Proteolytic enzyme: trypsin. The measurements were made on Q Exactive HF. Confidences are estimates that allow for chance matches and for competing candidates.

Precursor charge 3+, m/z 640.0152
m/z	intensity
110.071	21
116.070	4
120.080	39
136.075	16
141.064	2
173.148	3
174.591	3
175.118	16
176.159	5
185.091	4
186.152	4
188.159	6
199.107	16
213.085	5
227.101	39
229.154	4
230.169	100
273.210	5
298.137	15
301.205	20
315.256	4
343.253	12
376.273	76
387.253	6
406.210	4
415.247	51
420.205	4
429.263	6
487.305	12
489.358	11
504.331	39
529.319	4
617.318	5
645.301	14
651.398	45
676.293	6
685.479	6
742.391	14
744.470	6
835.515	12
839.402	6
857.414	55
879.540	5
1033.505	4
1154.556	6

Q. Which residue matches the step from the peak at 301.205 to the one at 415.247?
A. The match is asparagine (N): gap 114.042, residue mass 114.043.

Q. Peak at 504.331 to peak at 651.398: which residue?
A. The interval measures 147.067 and matches phenylalanine (F), residue mass 147.068.

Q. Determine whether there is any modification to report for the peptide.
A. Yes, the peptide has a TMT 6/10/11-plex tag on the N-terminus and a TMT 6/10/11-plex tag on K13.

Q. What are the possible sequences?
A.
* (+229.16)-ANPETDPEALFQK(+229.16), 0.99

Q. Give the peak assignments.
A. [(120.080, "Imm-F"), (185.091, "int. DP-CO"), (199.107, "int. PE-CO"), (213.085, "int. DP"), (227.101, "int. PE"), (230.169, "tag ion"), (273.210, "a1"), (298.137, "int. PEA"), (301.205, "b1"), (376.273, "y1"), (387.253, "a2"), (415.247, "b2"), (487.305, "y2-NH3"), (504.331, "y2"), (651.398, "y3"), (742.391, "b5"), (835.515, "y5"), (839.402, "b6-H2O"), (857.414, "b6")]

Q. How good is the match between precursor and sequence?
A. Referenced to the computed m/z of 640.0156, the error is -0.6 ppm.

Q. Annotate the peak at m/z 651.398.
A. For m/z 651.398, the assignment is y3: the last 3 residues (FQK), charge 1+.

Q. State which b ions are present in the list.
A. b1, b2, b5 and b6.